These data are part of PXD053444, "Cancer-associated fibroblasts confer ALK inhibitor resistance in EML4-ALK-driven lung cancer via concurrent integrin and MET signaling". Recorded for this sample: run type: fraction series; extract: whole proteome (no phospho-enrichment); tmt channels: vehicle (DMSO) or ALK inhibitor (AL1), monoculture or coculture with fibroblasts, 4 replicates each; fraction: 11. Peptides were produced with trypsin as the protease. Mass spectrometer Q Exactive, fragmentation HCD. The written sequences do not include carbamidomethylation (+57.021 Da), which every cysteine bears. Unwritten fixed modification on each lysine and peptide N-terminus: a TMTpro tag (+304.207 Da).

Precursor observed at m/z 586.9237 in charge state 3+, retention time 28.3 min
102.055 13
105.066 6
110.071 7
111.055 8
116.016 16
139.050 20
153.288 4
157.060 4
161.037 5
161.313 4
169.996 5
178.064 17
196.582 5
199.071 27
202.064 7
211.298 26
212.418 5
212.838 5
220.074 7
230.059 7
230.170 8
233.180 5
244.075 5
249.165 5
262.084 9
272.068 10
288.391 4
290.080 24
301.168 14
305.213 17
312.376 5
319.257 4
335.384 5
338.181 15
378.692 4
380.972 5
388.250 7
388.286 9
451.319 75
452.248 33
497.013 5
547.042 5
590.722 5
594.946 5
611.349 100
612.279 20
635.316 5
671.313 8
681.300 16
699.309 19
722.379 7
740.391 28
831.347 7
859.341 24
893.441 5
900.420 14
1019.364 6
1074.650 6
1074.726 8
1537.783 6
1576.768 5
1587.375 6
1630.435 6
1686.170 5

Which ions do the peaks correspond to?
m/z 451.319: y1 +K
m/z 611.349: y2 +C
m/z 740.391: y3 +E
m/z 900.420: y4 +C
m/z 452.248: b1 +M(+15.99)
m/z 612.279: b2 +C
m/z 699.309: b3 +S
m/z 859.341: b4 +C
m/z 1019.364: b5 +C
m/z 722.379: y3-H2O
m/z 635.316: b3-CH4SO
m/z 681.300: b3-H2O
m/z 671.313: a3
m/z 831.347: a4
m/z 262.084: int. CE-CO
m/z 272.068: int. CE-H2O
m/z 290.080: int. CE
m/z 102.055: E immonium
m/z 305.213: intact tag

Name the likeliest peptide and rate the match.
M(+15.99)CSCCECK
Confidence: near certain, 99%